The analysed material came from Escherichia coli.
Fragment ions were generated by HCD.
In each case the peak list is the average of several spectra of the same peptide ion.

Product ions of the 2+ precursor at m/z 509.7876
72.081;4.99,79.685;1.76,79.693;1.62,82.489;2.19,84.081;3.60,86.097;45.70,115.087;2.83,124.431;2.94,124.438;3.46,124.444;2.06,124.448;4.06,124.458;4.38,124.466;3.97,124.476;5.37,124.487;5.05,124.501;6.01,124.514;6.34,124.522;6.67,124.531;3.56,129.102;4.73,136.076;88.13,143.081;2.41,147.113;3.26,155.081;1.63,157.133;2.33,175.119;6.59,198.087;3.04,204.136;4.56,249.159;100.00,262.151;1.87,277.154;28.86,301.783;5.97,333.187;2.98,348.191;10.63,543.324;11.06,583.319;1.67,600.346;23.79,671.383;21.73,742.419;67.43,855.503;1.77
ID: YIAAGPLASR (prob. 99%)
Mods: none; Molecular formula: C46H75N13O13; Monoisotopic mass: 1017.5607 Da; Stretches of unproven order: P6-L7
Annotation: 175.119: y1 | 262.151: y2 | 333.187: y3 | 543.324: y5 | 600.346: y6 | 671.383: y7 | 742.419: y8 | 855.503: y9 | 277.154: b2 | 348.191: b3 | 583.319: y6-NH3 | 249.159: a2 | 115.087: internal AA-CO | 143.081: internal AA | 155.081: internal GP | 86.097: imm. L/I | 136.076: imm. Y